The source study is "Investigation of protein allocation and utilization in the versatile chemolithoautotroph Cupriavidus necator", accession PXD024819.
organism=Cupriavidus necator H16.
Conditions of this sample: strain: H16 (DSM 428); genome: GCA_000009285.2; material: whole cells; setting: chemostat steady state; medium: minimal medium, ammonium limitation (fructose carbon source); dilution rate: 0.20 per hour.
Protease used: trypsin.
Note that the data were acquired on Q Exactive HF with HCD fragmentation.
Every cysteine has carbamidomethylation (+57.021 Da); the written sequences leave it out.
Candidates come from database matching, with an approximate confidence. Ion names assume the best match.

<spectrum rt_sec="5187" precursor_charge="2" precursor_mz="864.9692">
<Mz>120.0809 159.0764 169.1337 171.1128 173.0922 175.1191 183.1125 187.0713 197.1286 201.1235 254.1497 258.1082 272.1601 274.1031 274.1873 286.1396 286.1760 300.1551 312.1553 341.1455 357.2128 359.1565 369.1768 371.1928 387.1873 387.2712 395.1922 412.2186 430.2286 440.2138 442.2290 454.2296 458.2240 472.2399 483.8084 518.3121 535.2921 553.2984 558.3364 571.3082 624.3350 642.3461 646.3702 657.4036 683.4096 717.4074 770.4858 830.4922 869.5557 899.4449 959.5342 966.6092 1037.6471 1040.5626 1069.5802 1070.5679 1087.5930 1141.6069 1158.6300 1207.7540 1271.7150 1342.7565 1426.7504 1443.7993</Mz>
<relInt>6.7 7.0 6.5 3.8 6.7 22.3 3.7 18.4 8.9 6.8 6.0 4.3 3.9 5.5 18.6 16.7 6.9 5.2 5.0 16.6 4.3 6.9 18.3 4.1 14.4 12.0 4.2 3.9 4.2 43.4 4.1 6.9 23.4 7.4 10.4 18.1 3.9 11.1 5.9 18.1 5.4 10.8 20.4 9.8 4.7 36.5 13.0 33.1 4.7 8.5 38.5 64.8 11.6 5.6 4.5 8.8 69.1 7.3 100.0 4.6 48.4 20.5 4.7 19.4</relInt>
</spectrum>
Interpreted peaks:
175.1191	y1
274.1873	y2
387.2712	y3
518.3121	y4
646.3702	y5
717.4074	y6
830.4922	y7
959.5342	y8
1087.5930	y9
1158.6300	y10
1271.7150	y11
1342.7565	y12
1443.7993	y13
187.0713	b2
286.1396	b3
387.1873	b4
458.2240	b5
571.3082	b6
642.3461	b7
899.4449	b9
1069.5802	y9-H2O
1070.5679	y9-NH3
535.2921	y9-H2O^2
1141.6069	y10-NH3
369.1768	b4-H2O
440.2138	b5-H2O
553.2984	b6-H2O
624.3350	b7-H2O
159.0764	a2
430.2286	a5
171.1128	AV internal
173.0922	TA internal
183.1125	VT-H2O internal
201.1235	VT internal
254.1497	AVT-H2O internal
258.1082	QE internal
272.1601	AVT internal
286.1760	TAL internal
357.2128	TALA internal
371.1928	QEL internal
442.2290	LAQE internal
Interpretation: DAVTALAQELAQMIVR
Chance of being right: 99%
Elemental formula: C74H129N21O24S; Calculated mass: 1727.9240 Da; Precursor error: -0.1 ppm; Explained intensity: 77%; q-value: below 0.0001; Protein match: Arginine biosynthesis bifunctional protein ArgJ (argJ, Q0K6N4); Protein positions: 261-276; Species: Cupriavidus necator; Order not fixed by the main ion series: D1-A2